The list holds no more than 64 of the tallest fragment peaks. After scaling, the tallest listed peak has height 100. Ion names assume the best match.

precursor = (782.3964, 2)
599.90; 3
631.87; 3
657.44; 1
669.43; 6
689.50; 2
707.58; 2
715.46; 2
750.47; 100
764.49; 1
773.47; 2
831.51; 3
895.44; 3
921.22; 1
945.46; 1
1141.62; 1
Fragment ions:
m/z 669.43: y6
m/z 895.44: b5
m/z 631.87: b9²⁺
m/z 773.47: prec-H2O²⁺
First choice: [+229.1629]-EM[+15.9949]LFEGGPRPW - moderate

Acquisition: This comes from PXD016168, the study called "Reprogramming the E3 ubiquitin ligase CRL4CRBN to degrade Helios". Material from Homo sapiens was analysed. Conditions of this sample: run type: fraction series; strain: Jurkat; material: cells; health: T-cell acute lymphoblastic leukemia cell line; time: 4 hours; tmt channels: vehicle (DMSO) x3, ALV1 1 µM, ALV2 1 µM; fraction: 3. Proteins were subjected to digestion with trypsin. Instrument: Orbitrap Fusion Lumos; fragmentation: CID. Expect fragment mass errors of up to 0.5 m/z.